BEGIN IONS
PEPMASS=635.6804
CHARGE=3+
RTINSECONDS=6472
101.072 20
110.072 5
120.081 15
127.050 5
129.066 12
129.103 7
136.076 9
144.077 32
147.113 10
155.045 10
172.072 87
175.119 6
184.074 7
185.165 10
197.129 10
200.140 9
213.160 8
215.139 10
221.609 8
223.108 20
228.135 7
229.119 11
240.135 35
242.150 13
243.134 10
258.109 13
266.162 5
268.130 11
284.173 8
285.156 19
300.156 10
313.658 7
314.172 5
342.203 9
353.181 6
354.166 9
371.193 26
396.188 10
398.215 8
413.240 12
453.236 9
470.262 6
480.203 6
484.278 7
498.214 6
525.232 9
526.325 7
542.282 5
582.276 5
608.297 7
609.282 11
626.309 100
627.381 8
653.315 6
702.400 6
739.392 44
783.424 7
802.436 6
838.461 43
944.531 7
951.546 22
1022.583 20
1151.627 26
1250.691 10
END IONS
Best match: [+43.0058]-QIQELVEAIVLPMNHK
Probability: 99%
Could also be: none in contention
Chemical formula: C84H141N23O25S
Share of listed intensity explained: 74%
Cleavages seen: 12 of 15
Observed mass: 1904.019 Da
Assigned peaks: 101.072: immonium Q; 110.072: immonium H; 129.103: y1-H2O; 144.077: a1; 147.113: y1; 172.072: b1; 185.165: int(LV-CO); 213.160: int(LV); 215.139: int(EL-CO); 229.119: int(VE); 242.150: int(IQ); 243.134: int(EL); 258.109: int(QE); 266.162: y2-H2O; 268.130: b2-NH3; 284.173: y2; 285.156: b2; 300.156: int(VEA); 313.658: y5²⁺; 314.172: int(EAI); 342.203: int(ELV); 353.181: int(IQE-H2O); 371.193: int(IQE); 396.188: b3-NH3; 398.215: y3; 413.240: int(LVEA); 470.262: int(QELV); 480.203: int(PMNH); 484.278: int(IQEL); 525.232: b4-NH3; 609.282: y5-NH3; 626.309: y5; 739.392: y6; 802.436: y14-NH3²⁺; 838.461: y7; 951.546: y8; 1022.583: y9; 1151.627: y10; 1250.691: y11

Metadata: Origin (species): Homo sapiens. The sample: material: bladder tissue; method: LC-MS/MS, Q Exactive HF. Digestion of the proteins employed trypsin. The method of fragmentation was HCD.